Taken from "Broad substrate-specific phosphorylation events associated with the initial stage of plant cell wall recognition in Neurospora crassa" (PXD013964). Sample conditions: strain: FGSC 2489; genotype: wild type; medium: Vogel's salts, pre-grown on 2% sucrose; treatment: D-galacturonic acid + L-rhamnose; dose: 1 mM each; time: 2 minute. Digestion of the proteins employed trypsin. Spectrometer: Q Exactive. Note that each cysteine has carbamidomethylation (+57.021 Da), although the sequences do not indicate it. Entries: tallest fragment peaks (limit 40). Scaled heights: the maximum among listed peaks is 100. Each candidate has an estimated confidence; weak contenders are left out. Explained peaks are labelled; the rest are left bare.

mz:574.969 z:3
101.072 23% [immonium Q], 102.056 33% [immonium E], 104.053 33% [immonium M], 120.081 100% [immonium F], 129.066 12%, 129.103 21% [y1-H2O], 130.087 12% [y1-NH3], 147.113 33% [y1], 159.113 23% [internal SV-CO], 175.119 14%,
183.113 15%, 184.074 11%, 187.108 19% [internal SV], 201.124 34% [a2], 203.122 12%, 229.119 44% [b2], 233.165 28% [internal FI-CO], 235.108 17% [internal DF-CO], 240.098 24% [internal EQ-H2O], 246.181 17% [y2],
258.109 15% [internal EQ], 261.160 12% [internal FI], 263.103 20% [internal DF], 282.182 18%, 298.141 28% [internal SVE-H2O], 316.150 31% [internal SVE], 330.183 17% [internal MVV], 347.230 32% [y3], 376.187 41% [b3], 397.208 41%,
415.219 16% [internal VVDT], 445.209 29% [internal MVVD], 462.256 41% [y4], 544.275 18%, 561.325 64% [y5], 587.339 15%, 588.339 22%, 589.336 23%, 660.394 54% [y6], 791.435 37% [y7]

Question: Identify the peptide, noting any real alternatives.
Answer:
* IDFISVEQMVVDTVK (confidence 0.99)